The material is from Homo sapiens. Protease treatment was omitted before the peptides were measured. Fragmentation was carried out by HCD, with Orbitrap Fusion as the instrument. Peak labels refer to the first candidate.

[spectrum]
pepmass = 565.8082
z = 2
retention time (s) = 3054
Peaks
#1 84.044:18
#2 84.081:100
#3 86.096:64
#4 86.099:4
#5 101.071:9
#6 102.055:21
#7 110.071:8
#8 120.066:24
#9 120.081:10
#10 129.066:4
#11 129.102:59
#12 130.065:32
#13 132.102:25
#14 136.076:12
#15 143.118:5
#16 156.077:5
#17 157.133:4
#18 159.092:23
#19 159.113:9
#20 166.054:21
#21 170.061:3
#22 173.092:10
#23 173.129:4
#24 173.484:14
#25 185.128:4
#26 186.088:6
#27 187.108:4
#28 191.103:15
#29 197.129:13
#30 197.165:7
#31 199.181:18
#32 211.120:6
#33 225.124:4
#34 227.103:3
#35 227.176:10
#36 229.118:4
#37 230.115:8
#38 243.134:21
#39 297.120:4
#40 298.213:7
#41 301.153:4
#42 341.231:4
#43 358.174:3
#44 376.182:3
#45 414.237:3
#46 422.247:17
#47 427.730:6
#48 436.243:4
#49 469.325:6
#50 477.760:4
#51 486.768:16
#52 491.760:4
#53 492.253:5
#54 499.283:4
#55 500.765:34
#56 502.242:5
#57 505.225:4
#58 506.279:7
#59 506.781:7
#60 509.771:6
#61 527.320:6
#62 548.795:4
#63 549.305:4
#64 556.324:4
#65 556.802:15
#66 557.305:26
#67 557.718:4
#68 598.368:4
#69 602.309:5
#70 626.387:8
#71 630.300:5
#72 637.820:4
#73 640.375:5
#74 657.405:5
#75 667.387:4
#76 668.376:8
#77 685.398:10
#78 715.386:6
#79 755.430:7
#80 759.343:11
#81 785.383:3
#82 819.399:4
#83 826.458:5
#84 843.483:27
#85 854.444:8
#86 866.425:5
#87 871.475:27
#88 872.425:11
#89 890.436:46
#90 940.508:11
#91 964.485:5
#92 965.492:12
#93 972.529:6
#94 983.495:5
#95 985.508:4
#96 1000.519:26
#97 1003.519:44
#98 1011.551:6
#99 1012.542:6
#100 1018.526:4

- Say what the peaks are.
  - y1 +T, 120.066
- y2 +A, 191.103
- y4 +GQ, 376.182
- y5 +E, 505.225
- b2 +LL, 227.176
- b3 +A, 298.213
- b5 +TQ, 527.320
- b6 +V, 626.387
- b7 +E, 755.430
- b9 +GQ, 940.508
- b10 +A, 1011.551
- y1-H2O, 102.055
- y2-H2O, 173.092
- y3-H2O, 301.153
- y4-H2O, 358.174
- a2, 199.181
- precursor-H2O++, 556.802
- LATQ internal, 414.237
- immonium E-H2O, 84.044
- immonium L/I, 86.096
- immonium Q, 101.071

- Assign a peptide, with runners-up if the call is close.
  #1 LLATQVEGQAT (99%)
Looks chimeric with: KLARESWEL (2+, m/z 566.31): y1 132.102, b4 469.325, b5 598.368, b6 685.398, y6 819.399, b7 871.475, y7 890.436, b8 1000.519, y8 1003.519